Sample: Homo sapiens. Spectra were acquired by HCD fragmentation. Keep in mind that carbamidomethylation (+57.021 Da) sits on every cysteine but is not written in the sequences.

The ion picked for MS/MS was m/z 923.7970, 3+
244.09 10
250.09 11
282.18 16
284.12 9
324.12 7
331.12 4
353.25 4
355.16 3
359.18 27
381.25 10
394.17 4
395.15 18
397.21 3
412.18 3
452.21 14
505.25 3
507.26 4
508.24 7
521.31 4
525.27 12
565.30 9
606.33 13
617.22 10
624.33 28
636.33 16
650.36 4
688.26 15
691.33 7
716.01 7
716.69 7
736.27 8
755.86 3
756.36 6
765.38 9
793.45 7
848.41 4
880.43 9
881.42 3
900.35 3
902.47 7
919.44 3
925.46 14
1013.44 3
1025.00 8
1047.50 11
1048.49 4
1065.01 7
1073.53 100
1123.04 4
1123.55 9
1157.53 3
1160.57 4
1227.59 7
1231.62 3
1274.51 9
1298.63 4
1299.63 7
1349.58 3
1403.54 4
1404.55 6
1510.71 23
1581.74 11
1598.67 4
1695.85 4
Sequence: QDPALVPPQEIAPDASFIDDEAFKR
Estimated confidence: near certain, 99%
Other candidates: none in contention
PTMs: none
Chemical formula: C124H189N31O41
Bond coverage: 12 of 24
Source protein: Proline-rich protein PRCC (PRCC, Q92733)
Location: 372-396
Protein's organism: Homo sapiens
Neutral mass: 2768.369 Da
Marked peaks: 521.31 -> y4 | 650.36 -> y5 | 765.38 -> y6 | 1227.59 -> y10 | 1298.63 -> y11 | 1510.71 -> y13 | 755.86 -> y13^2 | 1581.74 -> y14 | 1025.00 -> y18^2 | 1073.53 -> y19^2 | 244.09 -> b2 | 412.18 -> b4 | 525.27 -> b5 | 624.33 -> b6 | 1065.01 -> y19-NH3^2 | 324.12 -> b3-NH3 | 394.17 -> b4-H2O | 395.15 -> b4-NH3 | 507.26 -> b5-H2O | 508.24 -> b5-NH3 | 606.33 -> b6-H2O | 282.18 -> int. PAL | 284.12 -> int. DPA | 355.16 -> int. PQE | 381.25 -> int. PALV | 397.21 -> int. DPAL | 452.21 -> int. PPQE | 565.30 -> int. PPQEI | 636.33 -> int. PPQEIA